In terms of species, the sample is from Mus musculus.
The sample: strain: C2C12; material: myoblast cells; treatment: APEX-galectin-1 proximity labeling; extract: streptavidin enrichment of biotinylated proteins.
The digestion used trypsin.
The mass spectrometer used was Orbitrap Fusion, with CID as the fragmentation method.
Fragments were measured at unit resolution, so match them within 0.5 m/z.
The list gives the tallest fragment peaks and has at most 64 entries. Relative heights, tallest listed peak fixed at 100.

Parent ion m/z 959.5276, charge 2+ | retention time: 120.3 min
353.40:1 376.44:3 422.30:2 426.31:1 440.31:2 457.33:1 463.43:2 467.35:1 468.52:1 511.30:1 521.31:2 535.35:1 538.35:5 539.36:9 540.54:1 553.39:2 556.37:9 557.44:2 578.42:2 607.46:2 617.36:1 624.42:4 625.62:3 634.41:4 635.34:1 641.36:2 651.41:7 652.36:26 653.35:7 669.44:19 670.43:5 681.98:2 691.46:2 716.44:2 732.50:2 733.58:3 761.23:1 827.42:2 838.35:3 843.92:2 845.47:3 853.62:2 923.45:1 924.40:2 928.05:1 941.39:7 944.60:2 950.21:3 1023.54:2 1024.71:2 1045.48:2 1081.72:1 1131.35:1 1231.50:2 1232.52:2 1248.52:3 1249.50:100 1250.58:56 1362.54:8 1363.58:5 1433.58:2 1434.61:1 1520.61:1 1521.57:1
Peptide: VLNASAIPEGQFIDSK[+229.1629] (99%)
PTMs: a TMT 6/10/11-plex tag on K16
Calculated monoisotopic mass: 1917.0410 Da
Precursor mass error: -0.2 ppm
Bonds covered: 9 of 15
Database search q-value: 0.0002
Measured neutral mass: 1917.041 Da
Residues whose order the peaks leave open: V1-L2, N3-S5, P8-E9, G10-Q11, F12-I13
Marked peaks:
353.40 1 none
376.44 3 y1
422.30 2 none
426.31 1 none
440.31 2 none
457.33 1 none
463.43 2 y2
467.35 1 none
468.52 1 none
511.30 1 none
521.31 2 none
535.35 1 none
538.35 5 b6-18
539.36 9 b6-17
540.54 1 b6-17+i
553.39 2 none
556.37 9 b6
557.44 2 b6+i
578.42 2 y3
607.46 2 none
617.36 1 none
624.42 4 none
625.62 3 none
634.41 4 none
635.34 1 none
641.36 2 a7
651.41 7 b7-18
652.36 26 b7-17
653.35 7 b7-17+i
669.44 19 b7
670.43 5 b7+i
681.98 2 y10(2+)
691.46 2 none
716.44 2 none
732.50 2 none
733.58 3 none
761.23 1 none
827.42 2 none
838.35 3 y5
843.92 2 none
845.47 3 none
853.62 2 y14(2+)
923.45 1 none
924.40 2 none
928.05 1 none
941.39 7 none
944.60 2 none
950.21 3 none
1023.54 2 y7
1024.71 2 y7+i
1045.48 2 none
1081.72 1 none
1131.35 1 none
1231.50 2 none
1232.52 2 none
1248.52 3 none
1249.50 100 y9
1250.58 56 y9+i
1362.54 8 y10
1363.58 5 y10+i
1433.58 2 y11
1434.61 1 y11+i
1520.61 1 none
1521.57 1 none